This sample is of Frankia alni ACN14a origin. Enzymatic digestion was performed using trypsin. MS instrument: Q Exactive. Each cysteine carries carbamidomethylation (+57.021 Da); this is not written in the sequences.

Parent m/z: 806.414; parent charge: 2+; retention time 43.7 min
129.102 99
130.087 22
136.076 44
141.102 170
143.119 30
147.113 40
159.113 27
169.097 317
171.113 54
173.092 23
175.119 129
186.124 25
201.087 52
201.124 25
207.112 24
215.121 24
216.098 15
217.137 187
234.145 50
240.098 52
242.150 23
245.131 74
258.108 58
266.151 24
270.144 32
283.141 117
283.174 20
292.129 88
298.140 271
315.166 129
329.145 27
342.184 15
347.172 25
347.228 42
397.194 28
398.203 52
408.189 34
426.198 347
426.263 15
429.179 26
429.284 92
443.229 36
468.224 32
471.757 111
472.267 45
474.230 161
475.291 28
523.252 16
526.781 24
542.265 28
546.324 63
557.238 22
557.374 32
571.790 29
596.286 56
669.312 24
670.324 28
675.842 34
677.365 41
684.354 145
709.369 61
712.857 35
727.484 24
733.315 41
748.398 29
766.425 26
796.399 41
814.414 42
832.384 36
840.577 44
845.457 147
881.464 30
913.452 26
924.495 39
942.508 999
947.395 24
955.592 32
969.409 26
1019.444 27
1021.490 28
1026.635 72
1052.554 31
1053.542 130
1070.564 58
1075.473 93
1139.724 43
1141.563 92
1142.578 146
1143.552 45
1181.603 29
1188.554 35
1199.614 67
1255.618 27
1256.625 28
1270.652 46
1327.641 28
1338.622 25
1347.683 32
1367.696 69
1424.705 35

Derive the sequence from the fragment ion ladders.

The precursor is at m/z 806.414, its charge is 2+, and its neutral mass is 1610.813 Da.

From the C-terminus, the y series, with water plus one proton (19.018) as its origin:
y1 147.113: +128.095 = K
y2 234.145: +87.032 = S
y3 347.228: +113.083 = L/I
y4 475.291: +128.063 = Q
y5 546.324: +71.033 = A
y6 677.365: +131.041 = M
y7 748.398: +71.033 = A
y8 845.457: +97.059 = P
y9 942.508: +97.051 = P
y10 1070.564: +128.056 = Q
y11 1199.614: +129.050 = E
y12 1270.652: +71.038 = A
y13 1367.696: +97.044 = P
Taking the last y ion from MH+ leaves 244.12 = a gap that may be F + P, or L/I + M (this step gives no order)

b series, read from the N-terminus, starting from a proton (1.007):
b2 245.131: +244.124 = a gap that may be F + P, or L/I + M (this step gives no order)
b3 342.184: +97.053 = P
b5 542.265: +200.081 = a gap that may be A + E (this step gives no order)
b6 670.324: +128.059 = Q

Reading, N- to C-terminus: {244.124}PAEQPPAMAQLSK (unresolved stretches are given as masses). L stands for leucine or isoleucine, which have the same mass.

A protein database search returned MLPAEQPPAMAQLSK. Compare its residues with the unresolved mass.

The gap of 244.124 is ML, calculated 244.125.
Peptide mass: 1610.816 Da (calculated).

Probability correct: 99%
Peaks accounted for: 147.113 is y1; 234.145 is y2; 347.228 is y3; 475.291 is y4; 546.324 is y5; 677.365 is y6; 748.398 is y7; 845.457 is y8; 942.508 is y9; 471.757 is y9²⁺; 1070.564 is y10; 1199.614 is y11; 1270.652 is y12; 1367.696 is y13; 684.354 is y13²⁺; 245.131 is b2; 342.184 is b3; 542.265 is b5; 670.324 is b6; 129.102 is y1-H2O; 130.087 is y1-NH3; 924.495 is y9-H2O; 1052.554 is y10-H2O; 1053.542 is y10-NH3; 526.781 is y10-H2O²⁺; 1181.603 is y11-H2O; 675.842 is y13-NH3²⁺; 217.137 is a2; 266.151 is int PPA; 298.140 is int PAE; 329.145 is int AEQ; 397.194 is int PPAM; 426.198 is int PAEQ; 468.224 is int PPAMA; 523.252 is int PAEQP; 596.286 is int PPAMAQ